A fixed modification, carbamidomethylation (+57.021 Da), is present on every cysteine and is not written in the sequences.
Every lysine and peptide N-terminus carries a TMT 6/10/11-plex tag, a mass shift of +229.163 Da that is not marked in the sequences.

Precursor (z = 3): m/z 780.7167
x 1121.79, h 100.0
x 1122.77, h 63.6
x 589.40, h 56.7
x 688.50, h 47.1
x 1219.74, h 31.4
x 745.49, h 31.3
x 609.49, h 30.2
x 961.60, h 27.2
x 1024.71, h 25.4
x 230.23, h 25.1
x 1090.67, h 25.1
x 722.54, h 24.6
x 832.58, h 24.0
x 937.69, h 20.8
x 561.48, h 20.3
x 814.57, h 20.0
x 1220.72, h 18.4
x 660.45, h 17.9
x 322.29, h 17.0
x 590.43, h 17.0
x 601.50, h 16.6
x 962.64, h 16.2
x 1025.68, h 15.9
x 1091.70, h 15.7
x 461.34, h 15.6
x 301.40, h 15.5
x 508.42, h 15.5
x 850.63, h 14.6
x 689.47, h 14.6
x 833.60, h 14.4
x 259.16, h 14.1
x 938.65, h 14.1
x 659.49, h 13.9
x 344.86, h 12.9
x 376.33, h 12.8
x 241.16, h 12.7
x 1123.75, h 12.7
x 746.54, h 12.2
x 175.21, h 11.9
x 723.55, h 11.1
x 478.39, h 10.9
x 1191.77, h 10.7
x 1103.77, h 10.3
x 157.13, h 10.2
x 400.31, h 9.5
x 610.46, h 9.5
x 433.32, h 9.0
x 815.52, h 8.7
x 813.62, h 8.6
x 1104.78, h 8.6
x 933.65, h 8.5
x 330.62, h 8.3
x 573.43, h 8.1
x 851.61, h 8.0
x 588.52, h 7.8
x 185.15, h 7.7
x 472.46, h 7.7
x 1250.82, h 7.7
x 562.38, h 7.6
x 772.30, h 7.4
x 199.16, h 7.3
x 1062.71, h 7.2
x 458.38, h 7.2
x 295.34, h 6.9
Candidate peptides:
  ACQVGSEEEPSSQLTSVFR [99%]
Molecular formula: C95[13C]4H159N26[15N]O36S | Calculated monoisotopic mass: 2339.1266 Da | Mass error: +0.7 ppm | Explained intensity: 76% | Bond coverage: 17 of 18 | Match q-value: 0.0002 | Protein's organism: Homo sapiens | Order taken from the database: S16-V17
Assignments: 1121.79 -> y10 | 1122.77 -> y10 iso1 | 589.40 -> b3 | 688.50 -> b4 | 1219.74 -> b9 | 745.49 -> b5 | 609.49 -> y5 | 961.60 -> b7 | 1024.71 -> y9 | 1090.67 -> b8 | 722.54 -> y6 | 832.58 -> b6 | 937.69 -> y8 | 561.48 -> a3 or y10++ | 814.57 -> b6-H2O | 1220.72 -> b9 iso1 | 322.29 -> y2 | 590.43 -> b3 iso1 | 601.50 -> b9-H2O++ | 962.64 -> b7 iso1 | 1025.68 -> y9 iso1 | 1091.70 -> b8 iso1 | 461.34 -> b2 | 301.40 -> b1 | 508.42 -> y4 | 850.63 -> y7 | 689.47 -> b4 iso1 | 938.65 -> y8 iso1 | 746.54 -> b5 iso1 | 175.21 -> y1 | 723.55 -> y6 iso1 | 1103.77 -> y10-H2O | 433.32 -> a2 | 1104.78 -> y10-H2O iso1 | 933.65 -> a7 | 851.61 -> y7 iso1 | 1250.82 -> y11 | 1062.71 -> a8 | 295.34 -> b3++

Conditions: Sample source (organism): Homo sapiens. The digesting enzyme was trypsin. Measured on Orbitrap Fusion (HCD). Fragment masses are of low resolution, good to about 0.5 m/z.